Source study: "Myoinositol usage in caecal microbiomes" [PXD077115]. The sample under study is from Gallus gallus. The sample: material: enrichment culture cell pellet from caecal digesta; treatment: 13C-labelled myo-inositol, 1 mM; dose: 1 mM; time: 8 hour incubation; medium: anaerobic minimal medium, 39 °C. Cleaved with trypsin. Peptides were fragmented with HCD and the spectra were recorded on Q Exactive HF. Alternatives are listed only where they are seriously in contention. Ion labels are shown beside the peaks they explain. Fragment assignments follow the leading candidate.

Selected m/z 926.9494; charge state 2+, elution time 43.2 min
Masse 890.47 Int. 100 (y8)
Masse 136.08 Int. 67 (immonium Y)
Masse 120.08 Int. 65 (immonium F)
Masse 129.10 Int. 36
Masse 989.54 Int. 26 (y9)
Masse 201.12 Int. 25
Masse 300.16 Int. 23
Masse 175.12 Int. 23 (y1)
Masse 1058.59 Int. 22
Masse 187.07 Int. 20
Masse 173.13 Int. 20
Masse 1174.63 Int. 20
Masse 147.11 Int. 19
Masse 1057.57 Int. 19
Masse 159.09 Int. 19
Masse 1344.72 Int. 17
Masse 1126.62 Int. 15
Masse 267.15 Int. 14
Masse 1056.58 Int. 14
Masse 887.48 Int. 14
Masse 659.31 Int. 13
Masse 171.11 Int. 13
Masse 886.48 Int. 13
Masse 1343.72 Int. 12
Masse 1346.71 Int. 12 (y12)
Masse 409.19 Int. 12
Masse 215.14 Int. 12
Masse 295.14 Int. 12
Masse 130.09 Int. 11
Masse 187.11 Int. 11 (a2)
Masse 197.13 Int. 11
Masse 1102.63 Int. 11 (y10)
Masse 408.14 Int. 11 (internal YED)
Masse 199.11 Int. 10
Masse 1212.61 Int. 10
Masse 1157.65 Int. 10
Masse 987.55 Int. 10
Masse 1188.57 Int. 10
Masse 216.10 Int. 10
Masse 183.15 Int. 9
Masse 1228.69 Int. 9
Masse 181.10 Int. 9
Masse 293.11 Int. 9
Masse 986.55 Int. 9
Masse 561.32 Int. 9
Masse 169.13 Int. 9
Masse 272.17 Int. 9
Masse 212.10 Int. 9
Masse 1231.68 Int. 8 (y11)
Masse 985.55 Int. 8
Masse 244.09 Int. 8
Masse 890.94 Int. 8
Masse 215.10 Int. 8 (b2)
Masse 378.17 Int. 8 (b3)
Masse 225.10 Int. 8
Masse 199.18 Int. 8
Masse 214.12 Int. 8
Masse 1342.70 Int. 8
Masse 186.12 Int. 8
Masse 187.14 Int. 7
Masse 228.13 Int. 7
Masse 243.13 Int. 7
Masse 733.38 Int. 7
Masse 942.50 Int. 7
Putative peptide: DVYEDELVPVFESVGR
Est. probability: 0.99
Formula: C83H125N19O29
Monoisotopic mass: 1851.8891 Da
Mass error: -2.6 ppm
Intensity explained: 35%
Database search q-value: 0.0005
Protein: RNA-binding protein 47 (RBM47, A0A8V0YMK0)
Species: Gallus gallus